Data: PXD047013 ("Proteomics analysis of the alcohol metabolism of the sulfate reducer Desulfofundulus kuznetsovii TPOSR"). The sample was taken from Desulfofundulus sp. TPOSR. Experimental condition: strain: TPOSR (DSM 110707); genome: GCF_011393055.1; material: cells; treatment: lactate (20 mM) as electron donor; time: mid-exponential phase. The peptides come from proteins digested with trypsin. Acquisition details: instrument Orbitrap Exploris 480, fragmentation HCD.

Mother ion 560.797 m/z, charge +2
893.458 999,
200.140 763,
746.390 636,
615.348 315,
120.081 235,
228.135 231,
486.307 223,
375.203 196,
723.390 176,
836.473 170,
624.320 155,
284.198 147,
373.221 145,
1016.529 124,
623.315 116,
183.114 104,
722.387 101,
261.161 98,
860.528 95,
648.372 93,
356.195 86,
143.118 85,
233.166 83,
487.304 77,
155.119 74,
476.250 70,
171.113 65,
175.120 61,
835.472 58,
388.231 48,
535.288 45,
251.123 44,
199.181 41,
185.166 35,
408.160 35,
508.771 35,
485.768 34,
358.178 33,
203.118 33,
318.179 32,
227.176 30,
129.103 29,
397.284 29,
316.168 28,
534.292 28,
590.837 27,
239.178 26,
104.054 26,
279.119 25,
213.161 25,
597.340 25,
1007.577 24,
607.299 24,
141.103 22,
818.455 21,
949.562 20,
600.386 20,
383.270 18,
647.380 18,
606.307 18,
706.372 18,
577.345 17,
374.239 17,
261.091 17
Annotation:
y7+ 893.458
a2+ 200.140
y6+ 746.390
y5+ 615.348
imm(F) 120.081
b2+ 228.135
y4+ 486.307
b3+ 375.203
y3+ 373.221
int. LF 261.161
y3-NH3+ 356.195
int. LF-CO 233.166
y1+ 175.120
int. FM-CO 251.123
int. FME 408.160
b3-NH3+ 358.178
imm(M) 104.054
int. FM 279.119
y5-H2O+ 597.340
int. ME 261.091
Candidates, best first: {"NLFMELPTR": "near certain"}
Modified residues: none; Protein match: Crotonobetainyl-CoA:carnitine CoA-transferase CaiB (SAMN02745219_00381, A0A1M6BBY9); Protein positions: 325-333; Precursor neutral mass: 1119.579 Da
Probable second peptide in the scan: GLILVFTGNGK (2+, m/z 559.83): b2+ 171.113, b3+ 284.198, y3+ 318.179, b4+ 397.284, y5+ 476.250, y6+ 623.315, y7+ 722.387, y8+ 835.472